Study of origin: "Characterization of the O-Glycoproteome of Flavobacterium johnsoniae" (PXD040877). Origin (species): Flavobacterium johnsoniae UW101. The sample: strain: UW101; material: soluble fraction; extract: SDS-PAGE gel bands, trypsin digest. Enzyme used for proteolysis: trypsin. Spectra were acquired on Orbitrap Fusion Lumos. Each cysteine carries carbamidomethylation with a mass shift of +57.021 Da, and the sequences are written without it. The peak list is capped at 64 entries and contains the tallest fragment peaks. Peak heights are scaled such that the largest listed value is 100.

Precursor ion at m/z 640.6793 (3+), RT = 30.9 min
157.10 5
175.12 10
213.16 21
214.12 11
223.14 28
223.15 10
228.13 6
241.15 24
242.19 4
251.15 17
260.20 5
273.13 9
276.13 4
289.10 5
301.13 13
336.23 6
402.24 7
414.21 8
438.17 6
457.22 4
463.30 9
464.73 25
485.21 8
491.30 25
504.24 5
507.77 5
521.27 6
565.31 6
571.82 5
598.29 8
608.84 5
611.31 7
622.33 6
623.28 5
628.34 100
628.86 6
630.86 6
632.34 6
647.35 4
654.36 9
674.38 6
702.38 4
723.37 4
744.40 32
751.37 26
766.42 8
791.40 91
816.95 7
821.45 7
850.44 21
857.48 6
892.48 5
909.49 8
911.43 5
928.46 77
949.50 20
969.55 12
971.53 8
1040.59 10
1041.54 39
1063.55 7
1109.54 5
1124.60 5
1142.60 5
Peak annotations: 260.20 y2, 647.35 y5, 744.40 y6, 857.48 y7, 971.53 y8, 251.15 b2, 565.31 b5, 622.33 b6, 751.37 b7, 850.44 b8, 949.50 b9, 1063.55 b10, 242.19 y2-H2O, 628.34 b12-H2O 2+, 223.15 a2, 723.37 a7, 414.21 internal-YHL, 485.21 internal-PSYH, 598.29 internal-PSYHL
Hits:
- HITVNGEVVNIPSYHLK, almost certain
Formula: C87H138N24O25 | Theoretical neutral mass: 1919.0265 Da | Precursor mass error: -5.4 ppm | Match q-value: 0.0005 | Protein match: Small ribosomal subunit protein uS4 (rpsD, A5FN16) | Protein positions: 119-135 | Organism: Flavobacterium johnsoniae | Order taken from the database: H1-I2, T3-N5, S13-H15, L16-K17